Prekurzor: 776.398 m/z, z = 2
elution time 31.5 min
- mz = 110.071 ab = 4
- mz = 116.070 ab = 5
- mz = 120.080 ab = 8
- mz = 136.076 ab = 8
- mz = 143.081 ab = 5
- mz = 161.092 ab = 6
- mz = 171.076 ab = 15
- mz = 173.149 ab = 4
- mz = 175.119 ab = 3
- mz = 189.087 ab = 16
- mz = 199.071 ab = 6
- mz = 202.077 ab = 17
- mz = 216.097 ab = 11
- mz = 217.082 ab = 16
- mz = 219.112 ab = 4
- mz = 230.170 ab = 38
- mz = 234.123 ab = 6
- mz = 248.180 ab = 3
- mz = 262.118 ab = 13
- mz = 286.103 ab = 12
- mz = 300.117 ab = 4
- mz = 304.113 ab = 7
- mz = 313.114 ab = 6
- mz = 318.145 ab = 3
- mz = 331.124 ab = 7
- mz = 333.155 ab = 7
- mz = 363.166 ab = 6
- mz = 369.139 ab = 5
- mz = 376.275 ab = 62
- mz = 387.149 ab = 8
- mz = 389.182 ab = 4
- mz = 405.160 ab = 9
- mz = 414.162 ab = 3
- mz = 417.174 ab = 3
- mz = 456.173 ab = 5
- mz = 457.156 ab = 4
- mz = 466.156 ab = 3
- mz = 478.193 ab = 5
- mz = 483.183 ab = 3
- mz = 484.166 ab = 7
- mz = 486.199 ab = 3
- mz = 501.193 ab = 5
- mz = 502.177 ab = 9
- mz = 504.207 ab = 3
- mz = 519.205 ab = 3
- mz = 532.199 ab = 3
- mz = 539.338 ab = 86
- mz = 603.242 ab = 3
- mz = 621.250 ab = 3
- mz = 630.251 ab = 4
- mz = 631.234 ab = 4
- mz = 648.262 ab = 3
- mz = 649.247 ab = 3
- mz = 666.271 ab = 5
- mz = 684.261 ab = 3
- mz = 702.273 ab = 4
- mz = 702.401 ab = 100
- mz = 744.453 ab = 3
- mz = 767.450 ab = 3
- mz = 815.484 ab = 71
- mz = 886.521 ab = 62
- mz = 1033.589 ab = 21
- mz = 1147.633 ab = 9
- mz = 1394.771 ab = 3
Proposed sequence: STDTNFALYYK[+229.1629], probability 0.99
PTMs: a TMT 6/10/11-plex tag on K11 | Formula: C69[13C]4H107N14[15N]O22 | Calculated mass: 1550.7820 Da | From protein: TonB-dependent receptor (EU348_08880, A0A411DLW0) | Location: 603-613 | Order not shown by the fragments: S1-T2
Assigned peaks: F immonium (120.080), Y immonium (136.076), a2 (161.092), b2-H2O (171.076), b2 (189.087), internal TD-H2O (199.071), internal TN (216.097), internal TD (217.082), internal FA (219.112), whole tag (230.170), internal NF-CO (234.123), internal NF (262.118), b3-H2O (286.103), b3 (304.113), internal DTN-H2O (313.114), internal DTN (331.124), internal NFA (333.155), internal TNF (363.166), y1 (376.275), b4-H2O (387.149), b4 (405.160), internal DTNF (478.193), b5-H2O (501.193), b5-NH3 (502.177), b5 (519.205), y2 (539.338), b6-H2O (648.262), b6-NH3 (649.247), b6 (666.271), y3 (702.401), y4 (815.484), y5 (886.521), y6 (1033.589), y7 (1147.633)

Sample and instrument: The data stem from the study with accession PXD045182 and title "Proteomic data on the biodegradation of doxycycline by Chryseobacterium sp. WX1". Sample source (organism): Chryseobacterium sp. P567. The sample: strain: WX1; material: cells; time: 24 h; medium: doxycycline degradation medium. Cleaved with trypsin. Spectra were acquired by HCD fragmentation; the instrument was Orbitrap Exploris 480.